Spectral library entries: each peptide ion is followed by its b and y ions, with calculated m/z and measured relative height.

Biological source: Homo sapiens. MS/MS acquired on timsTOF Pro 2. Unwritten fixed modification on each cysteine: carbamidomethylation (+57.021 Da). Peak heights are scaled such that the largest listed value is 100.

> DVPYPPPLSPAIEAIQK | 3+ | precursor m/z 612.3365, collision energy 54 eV
215.1026 = 50 [b2]
388.2554 = 76 [y3]
435.2582 = 33 [y8++]
459.2926 = 62 [y4]
475.2187 = 53 [b4]
535.3162 = 53 [y10++]
572.2715 = 11 [b5]
588.3351 = 75 [y5]
632.3690 = 85 [y12++]
680.8954 = 53 [y13++]
701.4192 = 57 [y6]
762.4271 = 72 [y14++]
772.4564 = 100 [y7]
869.5091 = 50 [y8]
956.5411 = 43 [y9]
966.4931 = 55 [b9]
1166.6780 = 25 [y11]
1263.7307 = 36 [y12]

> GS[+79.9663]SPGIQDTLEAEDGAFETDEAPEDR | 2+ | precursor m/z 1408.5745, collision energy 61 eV
175.1190 = 78 [y1]
290.1459 = 50 [y2]
466.1334 = 52 [b5]
516.2413 = 56 [y4]
587.2784 = 29 [y5]
716.3210 = 100 [y6]
822.3029 = 18 [b8]
831.3479 = 73 [y7]
932.3956 = 8 [y8]
1061.4382 = 34 [y9]
1165.4773 = 25 [b11]
1208.5066 = 31 [y10]
1279.5437 = 18 [y11]
1336.5652 = 31 [y12]
1451.5922 = 27 [y13]
1580.6346 = 26 [y14]
1608.6425 = 24 [b16]
1651.6719 = 19 [y15]
1780.7144 = 7 [y16]
1893.7985 = 16 [y17]
1994.8462 = 28 [y18]

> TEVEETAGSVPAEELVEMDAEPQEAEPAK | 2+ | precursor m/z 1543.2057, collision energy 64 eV
147.1128 = 45 [y1]
315.2027 = 42 [y3]
330.1660 = 30 [b3]
444.2453 = 31 [y4]
459.2086 = 39 [b4]
515.2824 = 34 [y5]
588.2512 = 43 [b5]
644.3250 = 30 [y6]
689.2988 = 71 [b6]
760.3359 = 49 [b7]
817.3574 = 39 [b8]
869.4363 = 100 [y8]
904.3894 = 12 [b9]
998.4789 = 31 [y9]
1003.4578 = 28 [b10]
1069.5160 = 35 [y10]
1184.5430 = 31 [y11]
1315.5835 = 35 [y12]
1429.6329 = 16 [b14]
1444.6261 = 14 [y13]
1542.7169 = 15 [b15]
1543.6945 = 18 [y14]
1656.7786 = 14 [y15]
1770.8280 = 27 [b17]
1785.8212 = 20 [y16]
1914.8638 = 16 [y17]
1985.9009 = 24 [y18]

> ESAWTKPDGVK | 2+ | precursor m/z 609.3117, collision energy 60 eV
217.0819 = 46 [b2]
303.2027 = 4 [y3]
418.2296 = 45 [y4]
515.2824 = 100 [y5]
643.3774 = 5 [y6]
744.4250 = 36 [y7]
930.5043 = 18 [y8]
1001.5414 = 26 [y9]

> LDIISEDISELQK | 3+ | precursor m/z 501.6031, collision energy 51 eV
229.1183 = 100 [b2]
259.1526 = 33 [y4++]
275.1714 = 84 [y2]
342.2024 = 52 [b3]
388.2554 = 30 [y3]
455.2864 = 22 [b4]
517.2980 = 52 [y4]
542.3184 = 35 [b5]
604.3301 = 71 [y5]
671.3610 = 7 [b6]
717.4141 = 14 [y6]
832.4411 = 33 [y7]
1048.5157 = 8 [y9]
1161.5997 = 12 [y10]

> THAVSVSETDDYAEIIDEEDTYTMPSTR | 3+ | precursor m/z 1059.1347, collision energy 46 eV
175.1190 = 100 [y1]
239.1139 = 38 [b2]
310.1510 = 48 [b3]
409.2194 = 47 [b4]
460.2514 = 61 [y4]
496.2514 = 31 [b5]
514.2382 = 51 [b10++]
571.7516 = 29 [b11++]
591.2919 = 42 [y5]
595.3198 = 50 [b6]
653.2833 = 32 [b12++]
682.3519 = 31 [b7]
688.8019 = 50 [b13++]
692.3396 = 36 [y6]
753.3232 = 38 [b14++]
811.3945 = 23 [b8]
855.4029 = 6 [y7]
912.4421 = 60 [b9]
956.4506 = 28 [y8]
988.4420 = 32 [b18++]
1027.4691 = 34 [b10]
1071.4775 = 40 [y9]
1142.4960 = 33 [b11]
1200.5201 = 47 [y10]
1305.5593 = 35 [b12]
1329.5627 = 20 [y11]
1358.5763 = 22 [b24++]
1376.5964 = 15 [b13]
1433.6266 = 12 [y25++]
1444.5897 = 13 [y12]
1505.6390 = 28 [b14]
1557.6737 = 29 [y13]
1618.7231 = 18 [b15]
1670.7578 = 14 [y14]
1731.8071 = 6 [b16]
1799.8004 = 26 [y15]

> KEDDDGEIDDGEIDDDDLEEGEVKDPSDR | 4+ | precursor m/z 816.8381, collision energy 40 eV
175.1190 = 100 [y1]
474.2307 = 45 [y4]
488.1987 = 11 [b4]
589.2576 = 28 [y5]
603.2256 = 19 [b5]
660.2471 = 25 [b6]
717.3526 = 28 [y6]
789.2897 = 38 [b7]
816.4210 = 28 [y7]
945.4636 = 18 [y8]
1002.4850 = 30 [y9]
1017.4007 = 17 [b9]
1131.5277 = 19 [y10]
1132.4276 = 23 [b10]
1189.4491 = 12 [b11]
1260.5702 = 17 [y11]
1373.6543 = 11 [y12]

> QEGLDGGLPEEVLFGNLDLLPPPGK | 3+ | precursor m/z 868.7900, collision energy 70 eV
204.1343 = 30 [y2]
258.1085 = 35 [b2]
301.1870 = 56 [y3]
315.1299 = 22 [b3]
398.2398 = 75 [y4]
428.2140 = 20 [b4]
495.2926 = 100 [y5]
543.2409 = 14 [b5]
600.2624 = 17 [b6]
608.3766 = 24 [y6]
657.2839 = 48 [b7]
721.4607 = 18 [y7]
770.3679 = 24 [b8]
836.4876 = 5 [y8]
996.4633 = 23 [b10]
1063.6146 = 6 [y10]
1120.6361 = 5 [y11]
1125.5059 = 10 [b11]
1224.5742 = 19 [b12]
1267.7045 = 5 [y12]
1337.6583 = 6 [b13]
1380.7886 = 6 [y13]
1484.7268 = 2 [b14]